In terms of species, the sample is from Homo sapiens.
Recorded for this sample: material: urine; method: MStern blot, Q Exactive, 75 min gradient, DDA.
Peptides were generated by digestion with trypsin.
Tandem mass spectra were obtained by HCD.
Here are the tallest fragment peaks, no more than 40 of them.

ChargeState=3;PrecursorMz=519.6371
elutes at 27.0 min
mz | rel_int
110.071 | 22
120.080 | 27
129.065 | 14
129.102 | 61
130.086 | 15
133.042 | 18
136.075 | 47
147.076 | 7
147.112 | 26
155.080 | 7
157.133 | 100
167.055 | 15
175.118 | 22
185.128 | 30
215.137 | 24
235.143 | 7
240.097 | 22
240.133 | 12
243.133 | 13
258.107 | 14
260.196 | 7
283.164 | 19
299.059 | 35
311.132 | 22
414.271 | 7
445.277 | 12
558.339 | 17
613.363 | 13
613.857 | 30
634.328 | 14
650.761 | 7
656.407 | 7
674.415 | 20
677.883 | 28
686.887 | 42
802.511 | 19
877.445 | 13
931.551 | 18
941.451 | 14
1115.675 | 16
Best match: ALEQALEKTKANIK - very strong, 99%
Elemental formula: C68H121N19O22 | Calculated mass: 1555.8934 Da | Matched intensity: 62% | From protein: Aminopeptidase N (ANPEP, P15144) | Position in protein: 936-949 | Protein's organism: Homo sapiens | Neutral mass: 1555.889 Da
What each peak is: 129.102 -> y1-H2O+, 130.086 -> y1-NH3+, 147.112 -> y1+, 157.133 -> a2+, 185.128 -> b2+, 215.137 -> int LE-CO, 240.097 -> int EQ-H2O, 243.133 -> int LE, 258.107 -> int EQ, 260.196 -> y2+, 445.277 -> y4+, 558.339 -> y10++, 613.363 -> y11-H2O++, 613.857 -> y11-NH3++, 656.407 -> y6-H2O+, 674.415 -> y6+, 677.883 -> y12-H2O++, 686.887 -> y12++, 802.511 -> y7+, 931.551 -> y8+, 1115.675 -> y10+